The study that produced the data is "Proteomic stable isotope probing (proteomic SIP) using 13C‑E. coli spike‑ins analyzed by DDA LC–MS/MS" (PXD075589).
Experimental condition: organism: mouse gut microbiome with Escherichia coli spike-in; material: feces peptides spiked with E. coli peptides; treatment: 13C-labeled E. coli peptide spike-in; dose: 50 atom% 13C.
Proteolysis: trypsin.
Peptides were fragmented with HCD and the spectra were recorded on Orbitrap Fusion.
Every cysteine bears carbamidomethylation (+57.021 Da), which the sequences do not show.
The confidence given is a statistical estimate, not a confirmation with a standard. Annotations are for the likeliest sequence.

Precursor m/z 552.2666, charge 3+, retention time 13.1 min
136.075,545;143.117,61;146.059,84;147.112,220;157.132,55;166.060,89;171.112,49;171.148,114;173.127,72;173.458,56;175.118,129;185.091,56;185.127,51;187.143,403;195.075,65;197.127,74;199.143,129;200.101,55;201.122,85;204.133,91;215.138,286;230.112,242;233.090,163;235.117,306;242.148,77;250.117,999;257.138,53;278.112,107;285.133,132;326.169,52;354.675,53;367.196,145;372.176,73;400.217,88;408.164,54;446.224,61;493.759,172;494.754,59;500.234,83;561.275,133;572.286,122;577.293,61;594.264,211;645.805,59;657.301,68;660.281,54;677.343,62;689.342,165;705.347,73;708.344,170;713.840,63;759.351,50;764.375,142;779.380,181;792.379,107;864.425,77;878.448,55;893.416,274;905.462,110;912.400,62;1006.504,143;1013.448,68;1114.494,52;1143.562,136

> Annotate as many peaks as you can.
m/z 250.117: a2
m/z 136.075: imm(Y)
m/z 147.112: y1
m/z 779.380: y7
m/z 708.344: y6
m/z 689.342: y13++
m/z 367.196: y3
m/z 1006.504: y10
m/z 1143.562: y11
m/z 561.275: y5
m/z 572.286: y11++
m/z 278.112: b2
m/z 204.133: y2
m/z 500.234: int. PHHGA
m/z 242.148: int. AVA
m/z 372.176: int. PHH
m/z 878.448: y8
m/z 354.675: y6++

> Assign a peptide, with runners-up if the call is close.
NYPHHGAVAFGHYGK
Posterior probability: 99%

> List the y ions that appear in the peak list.
y1, y2, y3, y5, y6, y7, y8, y10, y11 and y13.

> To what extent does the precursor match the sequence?
Calc. m/z 552.2673, error -1.3 ppm.

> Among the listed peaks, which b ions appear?
b2.